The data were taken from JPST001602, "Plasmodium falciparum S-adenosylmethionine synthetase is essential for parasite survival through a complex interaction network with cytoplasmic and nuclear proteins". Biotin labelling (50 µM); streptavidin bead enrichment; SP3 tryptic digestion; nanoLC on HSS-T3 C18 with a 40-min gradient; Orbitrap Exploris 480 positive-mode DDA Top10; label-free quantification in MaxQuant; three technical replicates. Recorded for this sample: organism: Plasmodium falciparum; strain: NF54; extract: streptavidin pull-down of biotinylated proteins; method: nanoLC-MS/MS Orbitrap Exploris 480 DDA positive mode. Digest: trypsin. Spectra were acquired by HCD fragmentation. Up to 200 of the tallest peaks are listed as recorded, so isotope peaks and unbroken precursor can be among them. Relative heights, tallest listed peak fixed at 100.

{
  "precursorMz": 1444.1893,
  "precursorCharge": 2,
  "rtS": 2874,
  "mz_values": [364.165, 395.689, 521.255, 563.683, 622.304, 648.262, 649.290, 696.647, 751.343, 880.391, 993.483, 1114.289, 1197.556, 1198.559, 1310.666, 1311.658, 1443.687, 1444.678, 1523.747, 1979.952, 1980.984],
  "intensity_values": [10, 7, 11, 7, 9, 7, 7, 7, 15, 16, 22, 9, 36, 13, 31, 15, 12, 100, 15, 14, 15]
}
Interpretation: FNEEQFLNDNLNVLGFLEETTSGEK (probable)
Modifications: none
Formula: C127H191N31O46
Backbone bonds with an ion: 10 of 24
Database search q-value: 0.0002
Precursor neutral mass: 2886.364 Da
Fragment matches: y5 521.255, y6 622.304, b5 648.262, y7 751.343, y8 880.391, y9 993.483, y11 1197.556, y11 iso1 1198.559, y12 1310.666, y12 iso1 1311.658, y14 1523.747, y18 1979.952